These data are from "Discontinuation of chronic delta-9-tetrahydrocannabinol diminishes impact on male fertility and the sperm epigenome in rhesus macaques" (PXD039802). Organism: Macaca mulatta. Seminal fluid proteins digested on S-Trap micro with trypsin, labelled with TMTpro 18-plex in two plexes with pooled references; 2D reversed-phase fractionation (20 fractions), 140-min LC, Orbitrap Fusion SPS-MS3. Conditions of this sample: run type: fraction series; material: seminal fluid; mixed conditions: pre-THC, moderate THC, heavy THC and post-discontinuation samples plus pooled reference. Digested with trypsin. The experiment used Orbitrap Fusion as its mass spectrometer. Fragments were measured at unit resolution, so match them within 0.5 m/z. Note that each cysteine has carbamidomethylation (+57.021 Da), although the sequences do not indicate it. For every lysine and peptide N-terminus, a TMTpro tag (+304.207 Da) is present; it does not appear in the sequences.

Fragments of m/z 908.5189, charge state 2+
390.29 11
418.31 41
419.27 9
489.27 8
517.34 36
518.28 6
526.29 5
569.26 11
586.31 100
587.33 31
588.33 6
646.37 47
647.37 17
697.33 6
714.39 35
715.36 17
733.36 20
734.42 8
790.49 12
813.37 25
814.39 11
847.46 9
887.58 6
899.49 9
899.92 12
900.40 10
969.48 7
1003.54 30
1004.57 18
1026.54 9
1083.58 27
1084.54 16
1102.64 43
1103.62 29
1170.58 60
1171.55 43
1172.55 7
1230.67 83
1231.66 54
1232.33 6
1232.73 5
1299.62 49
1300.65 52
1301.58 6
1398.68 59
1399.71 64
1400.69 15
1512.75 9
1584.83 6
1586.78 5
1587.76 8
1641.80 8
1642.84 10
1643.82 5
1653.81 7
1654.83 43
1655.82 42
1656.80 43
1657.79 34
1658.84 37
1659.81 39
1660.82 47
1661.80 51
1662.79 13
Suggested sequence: VVESGGGLVQPGGSLR
ID confidence: 90%
Could also be: none found
Modifications: only the fixed ones
Chemical formula: C72[13C]7H135N21[15N]2O25
Calculated mass: 1815.0175 Da
Bond coverage: 5 of 15
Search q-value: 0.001
Measured neutral mass: 1815.023 Da
Peak identities: 489.27 is y5; 569.26 is y6-NH3; 586.31 is y6; 587.33 is y6 isotope; 697.33 is y7-NH3; 714.39 is y7; 715.36 is y7 isotope; 813.37 is y8; 814.39 is y8 isotope; 899.49 is prec-H2O²⁺; 1003.54 is b8; 1004.57 is b8 isotope; 1102.64 is b9; 1103.62 is b9 isotope; 1230.67 is b10; 1231.66 is b10 isotope; 1641.80 is b15